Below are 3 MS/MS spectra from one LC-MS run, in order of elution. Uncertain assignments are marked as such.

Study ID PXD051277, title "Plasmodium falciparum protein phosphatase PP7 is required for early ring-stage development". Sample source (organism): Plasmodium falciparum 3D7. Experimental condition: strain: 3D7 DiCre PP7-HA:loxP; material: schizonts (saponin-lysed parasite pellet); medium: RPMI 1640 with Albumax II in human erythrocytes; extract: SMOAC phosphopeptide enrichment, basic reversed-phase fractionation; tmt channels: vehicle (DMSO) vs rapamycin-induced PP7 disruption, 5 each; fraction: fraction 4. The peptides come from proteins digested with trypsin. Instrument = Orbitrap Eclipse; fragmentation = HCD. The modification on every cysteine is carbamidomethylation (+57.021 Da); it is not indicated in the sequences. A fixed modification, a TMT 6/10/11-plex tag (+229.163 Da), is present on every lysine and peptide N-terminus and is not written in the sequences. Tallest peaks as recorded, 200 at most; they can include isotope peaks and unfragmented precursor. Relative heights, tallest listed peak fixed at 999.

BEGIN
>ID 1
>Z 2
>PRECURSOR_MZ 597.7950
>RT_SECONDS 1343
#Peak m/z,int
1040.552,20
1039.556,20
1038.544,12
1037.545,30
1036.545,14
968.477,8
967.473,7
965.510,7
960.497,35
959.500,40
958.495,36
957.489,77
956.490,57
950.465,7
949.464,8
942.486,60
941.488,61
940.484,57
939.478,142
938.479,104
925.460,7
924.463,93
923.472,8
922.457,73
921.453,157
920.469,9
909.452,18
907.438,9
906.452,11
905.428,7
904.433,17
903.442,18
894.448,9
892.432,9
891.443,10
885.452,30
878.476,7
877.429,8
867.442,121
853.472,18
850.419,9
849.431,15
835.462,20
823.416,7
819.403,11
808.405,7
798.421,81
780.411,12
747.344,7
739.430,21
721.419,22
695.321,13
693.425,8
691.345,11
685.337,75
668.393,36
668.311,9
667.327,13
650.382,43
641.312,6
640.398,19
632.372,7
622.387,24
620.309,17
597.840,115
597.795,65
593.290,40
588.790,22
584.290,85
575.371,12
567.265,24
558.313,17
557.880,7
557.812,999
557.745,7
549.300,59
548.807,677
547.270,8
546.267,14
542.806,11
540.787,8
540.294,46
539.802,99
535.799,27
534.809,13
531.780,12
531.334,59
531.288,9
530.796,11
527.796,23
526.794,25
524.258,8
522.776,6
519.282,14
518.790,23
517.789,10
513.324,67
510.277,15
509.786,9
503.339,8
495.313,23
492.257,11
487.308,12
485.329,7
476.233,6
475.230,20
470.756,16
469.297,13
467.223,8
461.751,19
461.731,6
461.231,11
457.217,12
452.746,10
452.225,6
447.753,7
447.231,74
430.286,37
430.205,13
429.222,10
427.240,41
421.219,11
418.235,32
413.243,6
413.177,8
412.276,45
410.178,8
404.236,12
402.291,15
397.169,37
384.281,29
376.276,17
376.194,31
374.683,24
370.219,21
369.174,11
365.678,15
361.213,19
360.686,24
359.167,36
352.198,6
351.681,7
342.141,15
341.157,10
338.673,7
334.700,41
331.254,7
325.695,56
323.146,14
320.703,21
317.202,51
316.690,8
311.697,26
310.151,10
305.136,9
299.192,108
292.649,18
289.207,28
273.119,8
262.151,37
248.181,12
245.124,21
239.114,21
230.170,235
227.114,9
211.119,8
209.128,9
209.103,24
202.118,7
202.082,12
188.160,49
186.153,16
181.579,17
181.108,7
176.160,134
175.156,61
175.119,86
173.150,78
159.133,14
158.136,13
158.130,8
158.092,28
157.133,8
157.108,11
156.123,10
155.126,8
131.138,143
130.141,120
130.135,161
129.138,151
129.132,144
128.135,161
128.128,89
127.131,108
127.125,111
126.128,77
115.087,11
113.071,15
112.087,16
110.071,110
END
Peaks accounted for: immonium H = 110.07 | immonium R-NH3 = 112.09 | reporter ion = 126.13 | reporter ion = 127.13 | reporter ion = 127.13 | reporter ion = 128.13 | reporter ion = 128.14 | reporter ion = 129.13 | reporter ion = 129.14 | reporter ion = 130.14 | reporter ion = 130.14 | reporter ion = 131.14 | y(1)-H2O = 157.11 | y(1)-NH3 = 158.09 | y(1) = 175.12 | intact tag = 230.17 | y(2)-NH3 = 245.12 | y(2) = 262.15 | ANS internal = 273.12 | y(5)^2 = 292.65 | THA internal = 310.15 | HAN internal = 323.15 | b(4)-H3PO4^2 = 325.70 | LTH internal = 352.20 | y(3)-NH3 = 359.17 | b(5)-H3PO4^2 = 361.21 | b(4)-H2O^2 = 365.68 | a(1) = 369.17 | b(4)^2 = 374.68 | y(3) = 376.19 | b(1) = 397.17 | HANS internal = 410.18 | b(2)-H3PO4 = 412.28 | b(6)-H3PO4^2 = 418.24 | y(4)-H2O = 429.22 | y(4)-NH3 = 430.21 | y(4) = 447.23 | b(7)-H3PO4^2 = 461.75 | b(6)^2 = 467.22 | b(3)-H3PO4 = 513.32 | precursor-H3PO4^2 = 548.81 | y(5)-NH3 = 567.27 | y(5) = 584.29 | precursor-H2O^2 = 588.79 | b(3)-H2O = 593.29 | precursor^2 = 597.80 | b(4)-H3PO4 = 650.38 | y(6)-H2O = 667.33 | y(6)-NH3 = 668.31 | y(6) = 685.34 | b(5)-H3PO4 = 721.42 | y(7)-H2O = 780.41 | y(7) = 798.42 | b(5) = 819.40 | b(6)-H3PO4 = 835.46
Proposed peptide: S[Phospho]LTHANSR
Reliability: firm, 99%

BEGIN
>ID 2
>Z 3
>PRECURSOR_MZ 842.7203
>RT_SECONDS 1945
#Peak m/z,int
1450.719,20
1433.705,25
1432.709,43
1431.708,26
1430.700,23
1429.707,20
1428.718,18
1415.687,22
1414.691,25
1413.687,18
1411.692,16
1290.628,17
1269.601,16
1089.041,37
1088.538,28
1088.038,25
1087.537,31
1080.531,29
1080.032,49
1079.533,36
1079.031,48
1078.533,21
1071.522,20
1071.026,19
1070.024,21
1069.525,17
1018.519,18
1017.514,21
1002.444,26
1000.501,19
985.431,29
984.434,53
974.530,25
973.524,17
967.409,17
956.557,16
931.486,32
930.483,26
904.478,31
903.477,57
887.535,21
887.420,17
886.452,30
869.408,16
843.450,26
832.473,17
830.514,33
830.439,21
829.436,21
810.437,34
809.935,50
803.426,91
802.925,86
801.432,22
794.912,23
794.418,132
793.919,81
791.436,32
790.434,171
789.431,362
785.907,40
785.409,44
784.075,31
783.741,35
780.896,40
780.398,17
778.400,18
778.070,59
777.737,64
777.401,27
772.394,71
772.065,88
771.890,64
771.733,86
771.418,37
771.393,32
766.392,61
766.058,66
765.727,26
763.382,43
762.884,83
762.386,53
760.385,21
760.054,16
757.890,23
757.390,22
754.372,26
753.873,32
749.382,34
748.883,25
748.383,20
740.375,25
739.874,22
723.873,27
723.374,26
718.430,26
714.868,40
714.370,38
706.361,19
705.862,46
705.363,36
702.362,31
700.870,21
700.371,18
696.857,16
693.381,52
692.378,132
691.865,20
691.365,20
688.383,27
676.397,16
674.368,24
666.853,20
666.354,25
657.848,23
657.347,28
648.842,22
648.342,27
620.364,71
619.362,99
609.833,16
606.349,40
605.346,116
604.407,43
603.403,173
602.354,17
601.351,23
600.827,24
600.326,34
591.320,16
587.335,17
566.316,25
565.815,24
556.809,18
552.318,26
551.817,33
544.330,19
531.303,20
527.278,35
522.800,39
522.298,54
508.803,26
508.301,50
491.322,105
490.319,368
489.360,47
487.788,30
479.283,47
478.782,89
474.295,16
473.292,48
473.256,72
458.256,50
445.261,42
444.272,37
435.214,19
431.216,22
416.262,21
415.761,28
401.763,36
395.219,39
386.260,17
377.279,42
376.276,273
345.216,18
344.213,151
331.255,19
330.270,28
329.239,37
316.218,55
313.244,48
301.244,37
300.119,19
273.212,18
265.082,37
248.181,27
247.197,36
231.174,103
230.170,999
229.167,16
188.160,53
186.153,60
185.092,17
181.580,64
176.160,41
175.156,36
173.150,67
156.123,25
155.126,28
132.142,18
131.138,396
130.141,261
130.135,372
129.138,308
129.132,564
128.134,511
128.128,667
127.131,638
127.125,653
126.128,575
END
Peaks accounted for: reporter ion = 126.13 | reporter ion = 127.13 | reporter ion = 127.13 | reporter ion = 128.13 | reporter ion = 128.13 | reporter ion = 129.13 | reporter ion = 129.14 | reporter ion = 130.14 | reporter ion = 130.14 | reporter ion = 131.14 | reporter ion 13C = 132.14 | intact tag = 230.17 | intact tag 13C = 231.17 | PSD internal = 300.12 | a(1) = 316.22 | b(1) = 344.21 | b(1) 13C = 345.22 | y(1) = 376.28 | y(1) 13C = 377.28 | y(5)^2 = 395.22 | b(3)^2 = 415.76 | b(3)^2 13C = 416.26 | b(4)^2 = 444.27 | a(2) = 445.26 | b(2) = 473.26 | y(2)-NH3 = 473.29 | y(2)-NH3 13C = 474.30 | b(5)-H3PO4^2 = 478.78 | b(5)-H3PO4^2 13C = 479.28 | y(2) = 490.32 | y(2) 13C = 491.32 | b(6)-H3PO4^2 = 522.30 | b(6)-H3PO4^2 13C = 522.80 | EKG internal = 544.33 | b(7)-H3PO4^2 = 565.82 | b(7)-H3PO4^2 13C = 566.32 | y(3)-H2O = 587.34 | y(3) = 605.35 | y(3) 13C = 606.35 | y(4)-H2O = 674.37 | y(4) = 692.38 | y(4) 13C = 693.38 | y(5)-H2O = 771.42 | y(5) = 789.43 | y(5) 13C = 790.43 | y(5) 13C2 = 791.44 | b(3) = 830.51 | y(6)-NH3 = 886.45 | b(4) = 887.54 | y(6) = 903.48 | y(6) 13C = 904.48 | b(5)-H3PO4 = 956.56 | y(7) = 1017.51 | y(7) 13C = 1018.52
Proposed peptide: NEKGS[Phospho]SSS[Phospho]NNNPSDNK
Reliability: tentative, 55%
Alternatives: NEKGSS[Phospho]SS[Phospho]NNNPSDNK (speculative, 25%); NEKGS[Phospho]SS[Phospho]SNNNPSDNK (speculative, 10%)

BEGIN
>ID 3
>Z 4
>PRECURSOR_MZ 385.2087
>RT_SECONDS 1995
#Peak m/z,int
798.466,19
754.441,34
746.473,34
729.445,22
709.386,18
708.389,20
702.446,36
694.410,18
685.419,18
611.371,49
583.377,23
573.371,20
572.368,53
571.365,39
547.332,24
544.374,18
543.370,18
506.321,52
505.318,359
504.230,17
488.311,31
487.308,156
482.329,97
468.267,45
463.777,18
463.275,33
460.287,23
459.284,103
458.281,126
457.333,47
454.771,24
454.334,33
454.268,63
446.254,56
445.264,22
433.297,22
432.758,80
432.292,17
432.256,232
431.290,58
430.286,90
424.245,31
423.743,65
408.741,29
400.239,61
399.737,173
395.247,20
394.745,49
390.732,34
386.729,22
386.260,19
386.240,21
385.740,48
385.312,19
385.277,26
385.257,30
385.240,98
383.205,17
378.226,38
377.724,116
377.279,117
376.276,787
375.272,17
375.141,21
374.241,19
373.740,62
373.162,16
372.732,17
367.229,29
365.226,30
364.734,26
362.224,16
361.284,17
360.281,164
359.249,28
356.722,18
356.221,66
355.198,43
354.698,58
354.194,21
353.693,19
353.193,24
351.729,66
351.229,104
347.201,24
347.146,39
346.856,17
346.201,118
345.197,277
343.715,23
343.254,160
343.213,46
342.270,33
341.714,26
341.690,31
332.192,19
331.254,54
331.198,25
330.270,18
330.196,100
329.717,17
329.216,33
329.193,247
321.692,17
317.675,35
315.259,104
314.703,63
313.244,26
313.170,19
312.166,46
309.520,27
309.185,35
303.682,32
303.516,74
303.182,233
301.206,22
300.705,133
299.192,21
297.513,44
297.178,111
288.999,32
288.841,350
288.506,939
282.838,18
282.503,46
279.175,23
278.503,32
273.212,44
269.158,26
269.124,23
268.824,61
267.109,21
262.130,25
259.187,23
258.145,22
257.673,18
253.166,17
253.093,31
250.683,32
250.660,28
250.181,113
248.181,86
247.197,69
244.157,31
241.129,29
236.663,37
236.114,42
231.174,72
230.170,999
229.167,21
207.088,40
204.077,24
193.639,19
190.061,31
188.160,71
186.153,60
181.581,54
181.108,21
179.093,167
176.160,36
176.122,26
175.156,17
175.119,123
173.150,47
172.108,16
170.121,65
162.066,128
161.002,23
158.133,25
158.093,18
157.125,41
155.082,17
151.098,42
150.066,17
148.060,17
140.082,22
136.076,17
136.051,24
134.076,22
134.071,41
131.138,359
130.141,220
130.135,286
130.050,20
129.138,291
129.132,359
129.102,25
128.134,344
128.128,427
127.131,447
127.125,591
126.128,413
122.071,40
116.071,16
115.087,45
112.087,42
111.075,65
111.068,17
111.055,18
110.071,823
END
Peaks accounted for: immonium H = 110.07 | immonium H 13C = 111.08 | immonium R-NH3 = 112.09 | reporter ion = 126.13 | reporter ion = 127.13 | reporter ion = 127.13 | reporter ion = 128.13 | reporter ion = 128.13 | reporter ion = 129.13 | reporter ion = 129.14 | reporter ion = 130.14 | reporter ion = 130.14 | reporter ion = 131.14 | intact tag = 230.17 | intact tag 13C = 231.17 | y(2)-H2O^2 = 244.16 | b(2)^2 = 250.18 | b(2)^2 13C = 250.68 | y(2)^2 = 253.17 | b(3)^2 = 314.70 | a(1) = 315.26 | y(3)^2 = 321.69 | b(1) = 343.25 | b(4)-H2O^2 = 356.22 | b(4)-H2O^2 13C = 356.72 | y(1)-NH3 = 359.25 | b(4)^2 = 365.23 | y(1) = 376.28 | y(1) 13C = 377.28 | b(5)-H3PO4^2 = 399.74 | b(5)-H3PO4^2 13C = 400.24 | b(6)-H3PO4^2 = 468.27 | b(2)-NH3 = 482.33 | y(2)-H2O = 487.31 | y(2)-H2O 13C = 488.31 | y(2) = 505.32 | y(2) 13C = 506.32 | b(3)-NH3 = 611.37 | b(4) = 729.45 | b(5)-H3PO4 = 798.47
Proposed peptide: IRETS[Phospho]HEK
Reliability: good, 90%
Alternatives: IRET[Phospho]SHEK (speculative, 10%)